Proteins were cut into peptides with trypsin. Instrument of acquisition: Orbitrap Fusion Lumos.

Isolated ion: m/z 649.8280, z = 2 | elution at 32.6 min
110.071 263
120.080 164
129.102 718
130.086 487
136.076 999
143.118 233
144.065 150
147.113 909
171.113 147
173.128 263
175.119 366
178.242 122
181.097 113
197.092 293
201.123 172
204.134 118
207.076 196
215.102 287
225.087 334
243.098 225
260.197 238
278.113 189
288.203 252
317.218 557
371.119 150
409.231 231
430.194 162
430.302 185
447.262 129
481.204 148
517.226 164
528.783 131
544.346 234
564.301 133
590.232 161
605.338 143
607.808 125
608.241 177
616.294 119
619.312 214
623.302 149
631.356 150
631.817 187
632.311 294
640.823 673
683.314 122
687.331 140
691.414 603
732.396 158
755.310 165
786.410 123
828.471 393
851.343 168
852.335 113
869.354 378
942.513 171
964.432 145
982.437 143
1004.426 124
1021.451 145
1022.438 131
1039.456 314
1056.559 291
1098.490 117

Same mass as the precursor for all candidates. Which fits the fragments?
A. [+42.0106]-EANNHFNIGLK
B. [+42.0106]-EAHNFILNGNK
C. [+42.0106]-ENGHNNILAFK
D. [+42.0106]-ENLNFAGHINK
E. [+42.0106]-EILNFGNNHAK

A ([+42.0106]-EANNHFNIGLK). Matching the b and y ions to the spectrum gives 17 for A, 5 for B, 2 for C, 3 for D and 2 for E.

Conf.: probable, 85%
Assigned peaks:
* 147.113 = y1
* 260.197 = y2
* 317.218 = y3
* 430.302 = y4
* 544.346 = y5
* 691.414 = y6
* 828.471 = y7
* 942.513 = y8
* 1056.559 = y9
* 528.783 = y9^2+
* 564.301 = y10^2+
* 243.098 = b2
* 608.241 = b5
* 755.310 = b6
* 869.354 = b7
* 982.437 = b8
* 1039.456 = b9
* 129.102 = y1-18
* 130.086 = y1-17
* 225.087 = b2-18
* 590.232 = b5-18
* 851.343 = b7-18
* 964.432 = b8-18
* 1021.451 = b9-18
* 1022.438 = b9-17
* 144.065 = a1
* 215.102 = a2
* 640.823 = precursor-18^2+
* 143.118 = int(IG-28)
* 171.113 = int(IG)
* 110.071 = imm(H)
* 120.080 = imm(F)